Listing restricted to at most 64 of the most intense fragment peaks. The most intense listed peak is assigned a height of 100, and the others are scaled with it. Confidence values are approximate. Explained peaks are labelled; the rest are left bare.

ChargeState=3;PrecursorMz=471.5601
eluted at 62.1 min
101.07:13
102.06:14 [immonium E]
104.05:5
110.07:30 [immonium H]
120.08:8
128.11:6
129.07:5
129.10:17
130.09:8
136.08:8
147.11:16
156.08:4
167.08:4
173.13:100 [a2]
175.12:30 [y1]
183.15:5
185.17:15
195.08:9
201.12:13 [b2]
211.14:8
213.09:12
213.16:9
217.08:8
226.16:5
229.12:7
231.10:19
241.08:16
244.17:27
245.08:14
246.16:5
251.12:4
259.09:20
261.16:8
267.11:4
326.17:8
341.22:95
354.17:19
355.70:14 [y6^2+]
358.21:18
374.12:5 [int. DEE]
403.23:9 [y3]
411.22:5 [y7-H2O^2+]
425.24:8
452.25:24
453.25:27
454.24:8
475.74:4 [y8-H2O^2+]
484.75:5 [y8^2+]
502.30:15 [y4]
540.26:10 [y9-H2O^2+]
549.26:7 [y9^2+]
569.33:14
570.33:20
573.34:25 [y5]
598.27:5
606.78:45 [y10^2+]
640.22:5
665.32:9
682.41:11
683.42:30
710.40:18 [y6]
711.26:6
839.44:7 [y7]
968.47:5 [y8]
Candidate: TVDEEEHAVLDR, almost certain, 99%
Modifications: none
Peptide ends: one end was not made by the enzyme

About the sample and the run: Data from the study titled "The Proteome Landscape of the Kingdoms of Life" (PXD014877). Experimental condition: organism: Gallus gallus; fraction: high-pH fraction 7. Digestion enzyme: trypsin. Instrument: Q Exactive (fragmentation by HCD).